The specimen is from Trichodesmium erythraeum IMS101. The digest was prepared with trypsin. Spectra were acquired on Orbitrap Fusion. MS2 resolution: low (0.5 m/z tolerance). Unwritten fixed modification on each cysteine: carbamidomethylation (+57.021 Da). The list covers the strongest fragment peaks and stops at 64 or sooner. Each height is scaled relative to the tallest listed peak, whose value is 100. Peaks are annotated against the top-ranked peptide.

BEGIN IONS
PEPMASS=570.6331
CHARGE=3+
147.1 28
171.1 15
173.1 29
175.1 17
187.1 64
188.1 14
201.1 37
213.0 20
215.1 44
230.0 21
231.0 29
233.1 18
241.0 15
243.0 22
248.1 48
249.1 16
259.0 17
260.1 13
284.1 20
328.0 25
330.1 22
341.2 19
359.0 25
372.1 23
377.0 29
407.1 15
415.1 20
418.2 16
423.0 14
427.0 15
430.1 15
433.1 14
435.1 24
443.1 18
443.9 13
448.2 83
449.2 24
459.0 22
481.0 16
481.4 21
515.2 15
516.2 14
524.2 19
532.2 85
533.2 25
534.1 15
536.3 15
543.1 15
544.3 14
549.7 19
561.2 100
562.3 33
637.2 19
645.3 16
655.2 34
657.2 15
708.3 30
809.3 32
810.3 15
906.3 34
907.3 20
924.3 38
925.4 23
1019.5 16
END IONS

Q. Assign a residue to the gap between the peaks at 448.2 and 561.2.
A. A difference of 113.0 is observed; it matches leucine or isoleucine (L/I), residue mass 113.1.

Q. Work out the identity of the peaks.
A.
561.2	y5
448.2	y4
187.1	a2
248.1	y2
215.1	b2
924.3	y8
655.2	b6-H2O
562.3	y5+i
809.3	y7
708.3	y6
231.0	y2-NH3
377.0	y3
147.1	y1
449.2	y4+i
925.4	y8+i
230.0	y2-H2O
415.1	b4
645.3	a6
430.1	y4-H2O
810.3	y7+i

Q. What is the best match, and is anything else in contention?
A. TLSLEEIDTFLAETK (prob. 0.99)

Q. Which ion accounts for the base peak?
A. m/z 561.2 is labelled y5, which refers to the last 5 residues (LAETK), charge 1+.

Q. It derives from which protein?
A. PBS lyase HEAT-like repeat (Tery_0978, Q117G5), residues 45 to 59.